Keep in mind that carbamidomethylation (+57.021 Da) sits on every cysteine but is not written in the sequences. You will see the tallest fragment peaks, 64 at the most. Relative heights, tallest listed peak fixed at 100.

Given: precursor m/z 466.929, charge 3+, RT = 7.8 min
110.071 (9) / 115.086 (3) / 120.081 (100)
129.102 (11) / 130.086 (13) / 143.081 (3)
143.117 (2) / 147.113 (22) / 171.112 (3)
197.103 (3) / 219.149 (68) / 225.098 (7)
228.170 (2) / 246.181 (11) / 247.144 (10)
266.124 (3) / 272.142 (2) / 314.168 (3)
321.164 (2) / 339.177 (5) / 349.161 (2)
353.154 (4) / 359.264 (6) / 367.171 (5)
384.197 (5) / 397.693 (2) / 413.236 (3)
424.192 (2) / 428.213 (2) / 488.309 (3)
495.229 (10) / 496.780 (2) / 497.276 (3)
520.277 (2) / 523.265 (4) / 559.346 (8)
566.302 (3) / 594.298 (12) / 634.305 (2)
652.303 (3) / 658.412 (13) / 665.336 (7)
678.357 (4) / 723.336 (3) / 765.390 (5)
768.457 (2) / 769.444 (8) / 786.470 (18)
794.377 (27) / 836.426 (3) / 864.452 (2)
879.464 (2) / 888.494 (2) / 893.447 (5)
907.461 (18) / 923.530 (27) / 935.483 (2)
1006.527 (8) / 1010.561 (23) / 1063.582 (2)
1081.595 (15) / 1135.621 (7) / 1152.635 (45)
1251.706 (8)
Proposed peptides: {"FVAASHQVAELVK": "99%"}
Monoisotopic mass: 1397.7667 Da
Neutral mass: 1397.765 Da
Order not shown by the fragments: none
Assigned peaks:
110.071 (9) [H immonium] / 115.086 (3) [internal AA-CO] / 120.081 (100) [F immonium]
129.102 (11) [y1-H2O] / 130.086 (13) [y1-NH3] / 143.081 (3) [internal AA]
143.117 (2) [internal VA-CO] / 147.113 (22) [y1] / 171.112 (3) [internal VA]
197.103 (3) [internal SH-CO] / 219.149 (68) [a2] / 225.098 (7) [internal SH]
228.170 (2) [y2-H2O] / 246.181 (11) [y2] / 247.144 (10) [b2]
266.124 (3) [internal HQ] / 272.142 (2) [none] / 314.168 (3) [internal AEL]
321.164 (2) [none] / 339.177 (5) [none] / 349.161 (2) [none]
353.154 (4) [internal SHQ] / 359.264 (6) [y3] / 367.171 (5) [internal AASH]
384.197 (5) [none] / 397.693 (2) [none] / 413.236 (3) [internal VAEL]
424.192 (2) [internal ASHQ] / 428.213 (2) [internal QVAE] / 488.309 (3) [y4]
495.229 (10) [none] / 496.780 (2) [y9-H2O++] / 497.276 (3) [y9-NH3++]
520.277 (2) [none] / 523.265 (4) [none] / 559.346 (8) [y5]
566.302 (3) [none] / 594.298 (12) [none] / 634.305 (2) [none]
652.303 (3) [none] / 658.412 (13) [y6] / 665.336 (7) [none]
678.357 (4) [none] / 723.336 (3) [none] / 765.390 (5) [none]
768.457 (2) [y7-H2O] / 769.444 (8) [y7-NH3] / 786.470 (18) [y7]
794.377 (27) [none] / 836.426 (3) [none] / 864.452 (2) [none]
879.464 (2) [none] / 888.494 (2) [none] / 893.447 (5) [none]
907.461 (18) [none] / 923.530 (27) [y8] / 935.483 (2) [none]
1006.527 (8) [none] / 1010.561 (23) [y9] / 1063.582 (2) [y10-H2O]
1081.595 (15) [y10] / 1135.621 (7) [none] / 1152.635 (45) [y11]
1251.706 (8) [y12]

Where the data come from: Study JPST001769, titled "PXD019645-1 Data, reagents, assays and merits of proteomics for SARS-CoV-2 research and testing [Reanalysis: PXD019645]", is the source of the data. Proteolysis was carried out with trypsin. Acquisition was done on Orbitrap Fusion Lumos.